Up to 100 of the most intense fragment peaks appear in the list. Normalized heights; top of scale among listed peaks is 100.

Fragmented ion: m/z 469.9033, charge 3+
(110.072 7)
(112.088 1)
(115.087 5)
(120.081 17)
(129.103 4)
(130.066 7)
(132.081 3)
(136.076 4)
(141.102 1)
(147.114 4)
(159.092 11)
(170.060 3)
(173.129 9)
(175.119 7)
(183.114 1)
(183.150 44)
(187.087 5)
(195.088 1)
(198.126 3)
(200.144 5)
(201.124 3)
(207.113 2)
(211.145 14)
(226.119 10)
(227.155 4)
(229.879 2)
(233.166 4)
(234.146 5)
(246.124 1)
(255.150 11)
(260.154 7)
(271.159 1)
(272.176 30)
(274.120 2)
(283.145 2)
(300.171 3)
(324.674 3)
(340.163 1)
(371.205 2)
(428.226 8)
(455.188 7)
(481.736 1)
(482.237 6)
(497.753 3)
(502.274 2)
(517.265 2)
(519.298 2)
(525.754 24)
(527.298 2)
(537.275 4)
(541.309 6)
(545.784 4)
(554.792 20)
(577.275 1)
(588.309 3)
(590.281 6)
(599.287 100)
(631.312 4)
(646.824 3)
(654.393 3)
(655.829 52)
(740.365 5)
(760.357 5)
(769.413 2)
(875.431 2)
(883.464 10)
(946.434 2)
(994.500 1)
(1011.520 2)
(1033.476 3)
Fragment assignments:
112.088 → Imm-R-NH3
120.081 → Imm-F
159.092 → Imm-W
175.119 → y1
183.150 → a2
211.145 → b2
246.124 → int SW-CO
260.154 → y4++
274.120 → int SW
324.674 → y5++
482.237 → y7++
502.274 → y4-NH3
519.298 → y4
525.754 → y8++
590.281 → y9-H2O++
599.287 → y9++
646.824 → y10-H2O++
655.829 → y10++
760.357 → b6
946.434 → y7-NH3
1033.476 → y8-NH3
Plausible peptides:
1) PLFSWEESRTR 90%
PTMs: none; Molecular formula: C63H94N18O19; Precursor error: -4.4 ppm; Share of listed intensity explained: 58%; Bonds covered: 7 of 10; Protein's organism: Mus musculus; Precursor neutral mass: 1406.688 Da; Stretches of unproven order: W5-E6, S8-T10

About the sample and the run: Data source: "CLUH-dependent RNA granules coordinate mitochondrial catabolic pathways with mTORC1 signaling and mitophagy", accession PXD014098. The sample was taken from Mus musculus. Experimental condition: material: primary hepatocytes; genotype: liver-specific Cluh knockout. The protein sample was treated with trypsin for digestion. Note that the data were acquired on Q Exactive with HCD fragmentation.